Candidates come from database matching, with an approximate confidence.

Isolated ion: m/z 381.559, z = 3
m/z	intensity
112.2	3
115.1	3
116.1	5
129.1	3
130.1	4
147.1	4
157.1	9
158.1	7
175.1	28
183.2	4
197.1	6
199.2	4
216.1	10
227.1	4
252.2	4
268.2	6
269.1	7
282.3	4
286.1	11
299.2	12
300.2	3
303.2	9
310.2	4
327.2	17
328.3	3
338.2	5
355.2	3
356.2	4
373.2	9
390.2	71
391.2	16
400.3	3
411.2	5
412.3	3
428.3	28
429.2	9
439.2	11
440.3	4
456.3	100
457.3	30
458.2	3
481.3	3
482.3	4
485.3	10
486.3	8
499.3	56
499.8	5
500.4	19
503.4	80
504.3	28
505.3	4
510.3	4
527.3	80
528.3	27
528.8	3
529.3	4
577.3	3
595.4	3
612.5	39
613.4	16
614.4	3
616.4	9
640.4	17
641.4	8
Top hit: RGLEAILSQR
Conf.: almost certain, 99%
Modified residues: none; Theoretical neutral mass: 1141.6568 Da; Matched intensity: 68%; Cleavages seen: 7 of 9; Taxon: Chlamydomonas reinhardtii; Stretches of unproven order: R1-L3
Ion assignments:
a1 129.1
y1-H2O 157.1
y1 175.1
b2-NH3 197.1
y2-NH3 286.1
a3 299.2
y2 303.2
b3-NH3 310.2
b3 327.2
y3-NH3 373.2
y3 390.2
y3 M+1 391.2
a4 428.3
b4-NH3 439.2
b4-NH3 M+1 440.3
b4 456.3
b4 M+1 457.3
y4 503.4
y4 M+1 504.3
b5 527.3
b5 M+1 528.3
y5 616.4
b6 640.4
b6 M+1 641.4

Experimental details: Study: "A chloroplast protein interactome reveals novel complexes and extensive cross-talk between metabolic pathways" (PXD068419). The biological material was derived from Chlamydomonas reinhardtii. Affinity purification-mass spectrometry of Venus-3xFLAG-tagged chloroplast proteins in Chlamydomonas reinhardtii was used to map chloroplast protein-protein interactions. Each tagged bait line was purified twice from independently grown cultures, and co-purifying proteins were identified by LC-MS/MS. Recorded for this sample: material: cells; genotype: expressing Venus-3xFLAG-tagged chloroplast protein; treatment: anti-FLAG affinity purification; medium: TP medium, air bubbling, 150 umol photons m-2 s-1 light; extract: FLAG pull-down eluate, in-gel tryptic digest. Digest: trypsin. The measurements were made on Orbitrap Fusion Lumos. MS2 resolution: low (0.5 m/z tolerance).